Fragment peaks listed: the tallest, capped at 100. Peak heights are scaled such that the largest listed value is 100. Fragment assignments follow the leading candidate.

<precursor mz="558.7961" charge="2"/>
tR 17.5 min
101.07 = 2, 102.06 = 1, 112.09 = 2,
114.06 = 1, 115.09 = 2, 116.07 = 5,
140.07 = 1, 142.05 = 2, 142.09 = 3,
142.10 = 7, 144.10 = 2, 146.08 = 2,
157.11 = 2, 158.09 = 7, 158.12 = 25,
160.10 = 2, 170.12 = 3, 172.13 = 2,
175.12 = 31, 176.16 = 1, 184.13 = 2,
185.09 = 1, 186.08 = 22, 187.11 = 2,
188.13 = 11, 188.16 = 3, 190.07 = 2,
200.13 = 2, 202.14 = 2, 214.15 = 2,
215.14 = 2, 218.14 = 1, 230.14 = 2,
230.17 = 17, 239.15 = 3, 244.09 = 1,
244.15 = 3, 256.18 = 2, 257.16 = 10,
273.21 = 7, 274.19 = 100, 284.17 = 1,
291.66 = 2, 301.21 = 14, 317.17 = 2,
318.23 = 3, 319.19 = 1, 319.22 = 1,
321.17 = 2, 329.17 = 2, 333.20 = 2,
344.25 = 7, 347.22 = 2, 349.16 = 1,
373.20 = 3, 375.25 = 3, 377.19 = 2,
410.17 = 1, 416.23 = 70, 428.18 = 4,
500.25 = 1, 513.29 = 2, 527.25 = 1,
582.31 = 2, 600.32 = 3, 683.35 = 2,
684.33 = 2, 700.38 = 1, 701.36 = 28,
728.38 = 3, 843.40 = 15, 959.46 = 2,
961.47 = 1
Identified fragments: immonium Q = 101.07; immonium R-NH3 = 112.09; y1-H2O = 157.11; y1-NH3 = 158.09; y1 = 175.12; internal-PS = 185.09; intact tag = 230.17; internal-QD = 244.09; y2-H2O = 256.18; y2-NH3 = 257.16; a1 = 273.21; y2 = 274.19; b1 = 301.21; b2 = 416.23; internal-DPSQ = 428.18; y4-NH3 = 500.25; b3 = 513.29; internal-PSQDV = 527.25; b4-H2O = 582.31; b4 = 600.32; y6-H2O = 683.35; y6-NH3 = 684.33; a5 = 700.38; y6 = 701.36; b5 = 728.38; b6 = 843.40
Peptide candidates:
  [TMT6plex]-ADPSQDVR (firm, 99%)
Monoisotopic mass: 1115.5774 Da | Source protein: Collagen alpha-1(VI) chain (Col6a1, Q04857) | Taxon: Mus musculus | Observed mass: 1115.578 Da

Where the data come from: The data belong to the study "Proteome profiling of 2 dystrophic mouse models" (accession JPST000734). Source organism: Mus musculus. The protein sample was treated with trypsin for digestion. Spectra from Q Exactive, fragmentation method HCD.